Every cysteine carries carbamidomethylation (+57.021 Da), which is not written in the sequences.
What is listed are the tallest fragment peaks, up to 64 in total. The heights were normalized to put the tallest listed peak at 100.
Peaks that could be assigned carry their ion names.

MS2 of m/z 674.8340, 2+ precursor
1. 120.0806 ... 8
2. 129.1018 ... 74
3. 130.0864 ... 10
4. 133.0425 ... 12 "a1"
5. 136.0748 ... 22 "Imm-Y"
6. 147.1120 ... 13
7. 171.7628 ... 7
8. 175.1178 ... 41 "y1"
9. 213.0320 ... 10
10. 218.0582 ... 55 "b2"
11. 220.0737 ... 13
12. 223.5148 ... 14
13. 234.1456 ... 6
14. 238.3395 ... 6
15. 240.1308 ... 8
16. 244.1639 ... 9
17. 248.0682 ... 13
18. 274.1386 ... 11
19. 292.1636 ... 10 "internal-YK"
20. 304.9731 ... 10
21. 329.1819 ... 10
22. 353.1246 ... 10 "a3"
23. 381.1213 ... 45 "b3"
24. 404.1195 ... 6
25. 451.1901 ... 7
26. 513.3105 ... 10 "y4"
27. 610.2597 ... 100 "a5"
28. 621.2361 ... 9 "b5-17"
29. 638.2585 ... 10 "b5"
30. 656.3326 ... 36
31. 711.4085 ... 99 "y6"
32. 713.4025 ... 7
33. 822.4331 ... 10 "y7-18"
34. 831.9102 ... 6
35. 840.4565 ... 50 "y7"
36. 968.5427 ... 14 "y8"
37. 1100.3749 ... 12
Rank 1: CGYKEPTPIQR (99%)
Molecular formula: C58H93N17O18S | Theoretical neutral mass: 1347.6605 Da | Error: -5.2 ppm | Explained intensity: 63% | Backbone bonds with an ion: 6 of 10 | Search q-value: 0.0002 | Protein: Probable ATP-dependent RNA helicase DDX23 (Ddx23, D3Z0M9) | Location: 408-418 | Protein's organism: Mus musculus | Observed mass: 1347.653 Da | Order not fixed by the main ion series: C1-G2, P6-T7, P8-Q10

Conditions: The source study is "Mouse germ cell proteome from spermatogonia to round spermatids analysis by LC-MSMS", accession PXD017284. The sample material stems from Mus musculus. Peptides were generated by digestion with trypsin. The spectra come from Q Exactive HF, and fragmentation was by HCD.